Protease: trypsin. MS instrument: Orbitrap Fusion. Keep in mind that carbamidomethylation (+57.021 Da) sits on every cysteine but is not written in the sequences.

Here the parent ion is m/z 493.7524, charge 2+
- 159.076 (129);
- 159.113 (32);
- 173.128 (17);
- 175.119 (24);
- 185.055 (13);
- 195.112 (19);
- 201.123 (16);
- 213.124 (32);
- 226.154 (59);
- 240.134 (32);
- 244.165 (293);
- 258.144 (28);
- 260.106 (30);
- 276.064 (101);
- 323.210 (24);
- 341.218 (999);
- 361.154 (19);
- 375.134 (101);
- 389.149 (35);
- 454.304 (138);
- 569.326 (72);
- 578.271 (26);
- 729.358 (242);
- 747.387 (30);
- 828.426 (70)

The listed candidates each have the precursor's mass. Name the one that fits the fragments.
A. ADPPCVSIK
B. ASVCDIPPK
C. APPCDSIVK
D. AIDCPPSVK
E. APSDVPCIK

B

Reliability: confident, 99%
What each peak is: 244.17 = y2, 341.22 = y3, 454.30 = y4, 569.33 = y5, 729.36 = y6, 828.43 = y7, 159.08 = b2, 258.14 = b3, 226.15 = y2-H2O, 323.21 = y3-H2O, 240.13 = b3-H2O, 195.11 = internal PP, 260.11 = internal VC, 276.06 = internal CD, 375.13 = internal VCD, 389.15 = internal CDI